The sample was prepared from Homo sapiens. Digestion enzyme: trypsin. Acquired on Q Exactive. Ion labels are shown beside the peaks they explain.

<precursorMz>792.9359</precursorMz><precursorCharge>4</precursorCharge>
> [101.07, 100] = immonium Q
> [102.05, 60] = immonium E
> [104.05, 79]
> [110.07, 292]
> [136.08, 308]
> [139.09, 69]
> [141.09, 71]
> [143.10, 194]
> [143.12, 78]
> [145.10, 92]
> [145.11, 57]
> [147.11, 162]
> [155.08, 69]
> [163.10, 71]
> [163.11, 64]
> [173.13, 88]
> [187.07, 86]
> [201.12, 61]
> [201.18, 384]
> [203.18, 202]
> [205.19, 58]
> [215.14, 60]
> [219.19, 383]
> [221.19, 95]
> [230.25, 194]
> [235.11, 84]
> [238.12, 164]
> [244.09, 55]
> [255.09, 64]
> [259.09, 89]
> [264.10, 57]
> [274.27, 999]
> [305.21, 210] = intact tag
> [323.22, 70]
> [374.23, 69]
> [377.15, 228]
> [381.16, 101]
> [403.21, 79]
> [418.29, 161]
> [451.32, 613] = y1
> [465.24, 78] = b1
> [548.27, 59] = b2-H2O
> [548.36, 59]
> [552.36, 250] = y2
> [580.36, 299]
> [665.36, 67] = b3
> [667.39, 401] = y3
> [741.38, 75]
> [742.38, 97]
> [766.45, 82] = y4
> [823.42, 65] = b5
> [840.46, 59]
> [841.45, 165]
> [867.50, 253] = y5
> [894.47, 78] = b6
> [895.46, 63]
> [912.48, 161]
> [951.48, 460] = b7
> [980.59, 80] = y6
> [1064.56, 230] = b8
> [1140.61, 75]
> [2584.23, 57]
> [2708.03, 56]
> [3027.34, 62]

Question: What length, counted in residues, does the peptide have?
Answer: 25 residues long.

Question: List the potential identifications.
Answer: [+304.2054]-C[+57.0215]TVTGAGIGPTIQIGEETVITVDTK[+304.2054]
Match confidence: 99%

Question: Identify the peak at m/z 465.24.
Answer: The peak at m/z 465.24 is b1: the first residue (C), charge 1+.

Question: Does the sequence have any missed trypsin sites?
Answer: No missed sites.

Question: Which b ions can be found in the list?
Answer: b1, b3, b5, b6, b7 and b8.